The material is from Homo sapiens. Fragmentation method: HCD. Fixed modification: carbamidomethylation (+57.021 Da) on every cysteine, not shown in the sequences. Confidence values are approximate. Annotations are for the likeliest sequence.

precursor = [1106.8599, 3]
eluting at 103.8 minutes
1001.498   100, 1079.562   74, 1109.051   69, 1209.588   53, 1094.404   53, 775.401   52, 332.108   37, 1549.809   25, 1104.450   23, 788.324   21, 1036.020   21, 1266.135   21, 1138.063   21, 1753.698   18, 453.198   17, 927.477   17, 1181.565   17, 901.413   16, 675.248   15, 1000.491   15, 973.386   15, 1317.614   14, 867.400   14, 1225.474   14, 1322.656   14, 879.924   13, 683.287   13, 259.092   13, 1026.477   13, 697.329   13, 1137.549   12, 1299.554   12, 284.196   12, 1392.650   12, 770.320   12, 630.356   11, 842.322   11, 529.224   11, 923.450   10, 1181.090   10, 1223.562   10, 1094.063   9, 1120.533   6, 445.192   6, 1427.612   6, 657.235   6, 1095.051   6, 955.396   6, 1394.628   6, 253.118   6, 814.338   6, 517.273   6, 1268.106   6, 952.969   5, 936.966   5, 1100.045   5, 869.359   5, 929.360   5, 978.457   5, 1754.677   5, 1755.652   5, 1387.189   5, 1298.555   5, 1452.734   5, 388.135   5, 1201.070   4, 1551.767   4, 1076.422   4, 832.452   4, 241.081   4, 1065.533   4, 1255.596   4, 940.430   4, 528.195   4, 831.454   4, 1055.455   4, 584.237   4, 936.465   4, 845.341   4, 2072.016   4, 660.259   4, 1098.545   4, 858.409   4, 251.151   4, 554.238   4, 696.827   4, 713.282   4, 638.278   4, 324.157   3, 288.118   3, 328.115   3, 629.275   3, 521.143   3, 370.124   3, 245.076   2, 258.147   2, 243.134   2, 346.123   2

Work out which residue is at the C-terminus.
That is arginine (R).

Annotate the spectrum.
y4 517.273
y5 630.356
y8 927.477
y10 1098.545
y13 1452.734
y14 1549.809
y14^2 775.401
y17^2 952.969
y18^2 1001.498
y20^2 1065.533
y22^2 1137.549
y23^2 1181.090
y24^2 1209.588
y25^2 1266.135
y26^2 1322.656
y27^2 1387.189
b3 288.118
b6 675.248
b7 788.324
b8 901.413
y24-17^2 1201.070
b5-18 528.195
b6-18 657.235
b7-18 770.320
b9-18 940.430
b14-18 1299.554
b28-18^2 1392.650
internal LGS 258.147
internal LLG 284.196
internal PPE 324.157
internal EEE-18 370.124
internal EEE 388.135
internal PPEE 453.198

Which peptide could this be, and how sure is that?
SAEEEELLGSSGGAPPEEPPKEGNPAEINVER (prob. 99%)

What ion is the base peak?
The ion y18^2 accounts for m/z 1001.498: the last 18 residues (PPEEPPKEGNPAEINVER), charge 2+.

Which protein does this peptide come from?
Serrate RNA effector molecule homolog (SRRT, Q9BXP5), residues 570 to 601.